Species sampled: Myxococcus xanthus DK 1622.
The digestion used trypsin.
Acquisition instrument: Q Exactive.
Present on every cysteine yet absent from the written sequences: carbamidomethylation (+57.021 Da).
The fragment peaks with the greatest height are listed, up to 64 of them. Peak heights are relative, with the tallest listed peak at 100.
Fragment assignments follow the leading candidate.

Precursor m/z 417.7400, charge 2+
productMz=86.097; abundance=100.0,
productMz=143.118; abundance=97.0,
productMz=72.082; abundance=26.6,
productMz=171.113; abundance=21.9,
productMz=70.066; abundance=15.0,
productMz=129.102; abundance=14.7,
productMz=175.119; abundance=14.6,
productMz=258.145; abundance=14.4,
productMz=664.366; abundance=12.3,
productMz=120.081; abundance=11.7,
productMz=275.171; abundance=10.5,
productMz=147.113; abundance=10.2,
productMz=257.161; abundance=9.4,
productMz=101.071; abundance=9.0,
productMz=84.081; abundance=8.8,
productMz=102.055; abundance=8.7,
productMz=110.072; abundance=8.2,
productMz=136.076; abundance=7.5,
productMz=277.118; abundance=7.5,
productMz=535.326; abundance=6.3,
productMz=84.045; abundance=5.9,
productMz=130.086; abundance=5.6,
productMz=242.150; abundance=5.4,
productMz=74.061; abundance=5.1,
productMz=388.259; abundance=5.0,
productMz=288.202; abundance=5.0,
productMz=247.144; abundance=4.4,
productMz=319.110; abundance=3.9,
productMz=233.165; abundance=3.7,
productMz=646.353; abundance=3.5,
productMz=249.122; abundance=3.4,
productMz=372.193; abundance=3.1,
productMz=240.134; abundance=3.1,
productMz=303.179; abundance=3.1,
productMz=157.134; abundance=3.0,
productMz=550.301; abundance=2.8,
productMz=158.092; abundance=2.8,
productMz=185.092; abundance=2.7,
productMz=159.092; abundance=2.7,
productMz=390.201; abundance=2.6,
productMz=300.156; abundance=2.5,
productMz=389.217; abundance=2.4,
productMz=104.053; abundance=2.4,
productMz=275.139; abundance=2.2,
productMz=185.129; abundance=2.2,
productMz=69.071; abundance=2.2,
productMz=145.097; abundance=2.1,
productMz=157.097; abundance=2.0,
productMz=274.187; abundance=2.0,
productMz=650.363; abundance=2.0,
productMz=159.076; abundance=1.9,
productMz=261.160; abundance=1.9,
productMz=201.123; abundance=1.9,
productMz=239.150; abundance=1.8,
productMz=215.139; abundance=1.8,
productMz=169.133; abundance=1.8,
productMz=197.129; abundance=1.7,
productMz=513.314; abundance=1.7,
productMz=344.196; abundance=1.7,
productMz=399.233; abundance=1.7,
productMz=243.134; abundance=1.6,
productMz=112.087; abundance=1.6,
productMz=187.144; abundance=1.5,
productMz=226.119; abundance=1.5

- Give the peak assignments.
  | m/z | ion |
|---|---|
| 147.113 | y1+ +K |
| 275.171 | y2+ +Q |
| 388.259 | y3+ +I |
| 535.326 | y4+ +F |
| 664.366 | y5+ +E |
| 171.113 | b2+ +GL |
| 300.156 | b3+ +E |
| 129.102 | y1-H2O+ |
| 130.086 | y1-NH3+ |
| 257.161 | y2-H2O+ |
| 258.145 | y2-NH3+ |
| 646.353 | y5-H2O+ |
| 143.118 | a2+ |
| 215.139 | internal LE-CO |
| 233.165 | internal FI-CO |
| 242.150 | internal IQ |
| 243.134 | internal LE |
| 249.122 | internal EF-CO |
| 261.160 | internal FI |
| 277.118 | internal EF |
| 372.193 | internal LEF-H2O |
| 389.217 | internal FIQ |
| 390.201 | internal LEF |
| 84.045 | imm(E-H2O) |
| 84.081 | imm(K-NH3) |
| 86.097 | imm(L/I) |
| 101.071 | imm(Q) |
| 102.055 | imm(E) |
| 120.081 | imm(F) |

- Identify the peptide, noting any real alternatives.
  GLEFIQK
Probability correct: 0.99